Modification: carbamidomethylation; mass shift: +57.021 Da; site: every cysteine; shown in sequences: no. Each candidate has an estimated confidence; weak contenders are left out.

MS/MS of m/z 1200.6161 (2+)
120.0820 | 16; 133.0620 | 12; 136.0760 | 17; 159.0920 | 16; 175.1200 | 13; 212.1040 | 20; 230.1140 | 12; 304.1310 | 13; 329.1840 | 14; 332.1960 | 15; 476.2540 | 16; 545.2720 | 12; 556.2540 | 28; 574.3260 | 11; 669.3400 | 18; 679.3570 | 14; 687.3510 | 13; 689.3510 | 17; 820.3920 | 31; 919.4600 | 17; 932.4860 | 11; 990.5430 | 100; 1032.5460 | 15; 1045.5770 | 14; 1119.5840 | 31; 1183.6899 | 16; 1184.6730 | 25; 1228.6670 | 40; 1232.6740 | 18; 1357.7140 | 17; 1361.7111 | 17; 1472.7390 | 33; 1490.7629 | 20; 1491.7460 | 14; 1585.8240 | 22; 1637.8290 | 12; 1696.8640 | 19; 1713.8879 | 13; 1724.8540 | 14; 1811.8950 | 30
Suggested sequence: ASAVFISSFEELEPTLNYNLR (very strong, 99%)
Modifications: none
Precursor error: +7.0 ppm
Intensity explained: 49%
Measured neutral mass: 2399.218 Da
Fragment ions:
- immonium F, 120.0820
- immonium Y, 136.0760
- y1, 175.1200
- b3-H2O, 212.1040
- b3, 230.1140
- b4, 329.1840
- b5, 476.2540
- y5, 679.3570
- y8, 990.5430
- y9, 1119.5840
- y10, 1232.6740
- y11, 1361.7111
- y12-H2O, 1472.7390
- y12, 1490.7629
- y13, 1637.8290
- y14, 1724.8540
- y15, 1811.8950

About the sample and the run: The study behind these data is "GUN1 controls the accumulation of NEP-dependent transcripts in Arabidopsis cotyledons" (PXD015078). The sample was taken from Arabidopsis thaliana. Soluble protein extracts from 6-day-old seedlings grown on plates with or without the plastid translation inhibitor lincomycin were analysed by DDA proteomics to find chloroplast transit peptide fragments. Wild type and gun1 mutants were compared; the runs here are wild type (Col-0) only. Sample details: strain: Col-0; genotype: wild type; material: seedlings (cotyledons); treatment: lincomycin; time: 6 days after sowing; extract: soluble protein fraction. Cleavage enzyme: trypsin. Acquired on Q Exactive.